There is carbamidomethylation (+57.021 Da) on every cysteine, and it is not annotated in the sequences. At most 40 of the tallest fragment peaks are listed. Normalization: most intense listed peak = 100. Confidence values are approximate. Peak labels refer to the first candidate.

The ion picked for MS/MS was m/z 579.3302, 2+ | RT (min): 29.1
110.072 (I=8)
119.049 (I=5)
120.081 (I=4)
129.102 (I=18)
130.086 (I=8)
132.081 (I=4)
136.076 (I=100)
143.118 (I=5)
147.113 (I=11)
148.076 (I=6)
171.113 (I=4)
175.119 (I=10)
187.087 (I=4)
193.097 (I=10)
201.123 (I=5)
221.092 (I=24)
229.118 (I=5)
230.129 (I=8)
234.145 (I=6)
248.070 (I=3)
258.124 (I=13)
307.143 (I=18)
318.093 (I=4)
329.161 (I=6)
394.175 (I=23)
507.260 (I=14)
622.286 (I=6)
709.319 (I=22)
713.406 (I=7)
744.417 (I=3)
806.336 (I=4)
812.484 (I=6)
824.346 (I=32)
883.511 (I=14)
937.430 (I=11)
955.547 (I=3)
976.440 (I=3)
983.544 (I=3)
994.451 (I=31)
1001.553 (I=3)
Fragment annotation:
175.119 → y1
230.129 → a2
258.124 → b2
329.161 → b3
713.406 → y6-NH3
812.484 → y7-NH3
883.511 → y8-NH3
955.547 → a9
983.544 → b9
Proposed peptide: AWAVARLSQR, highly likely
Modifications: none | Molecular formula: C51H84N18O13 | Mass error: -0.6 ppm | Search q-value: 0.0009 | Protein: Albumin (ALB, P02768) | Residues: 237-246 | Organism: Homo sapiens | Residues whose order the peaks leave open: A1-W2, V4-Q9

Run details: Species in the dataset: Homo sapiens and Mycobacterium tuberculosis H37Rv. Recorded for this sample: material: exhaled breath condensate; extract: total protein, trypsin digest. Proteins were proteolysed with trypsin. Data were collected on Q Exactive HF-X.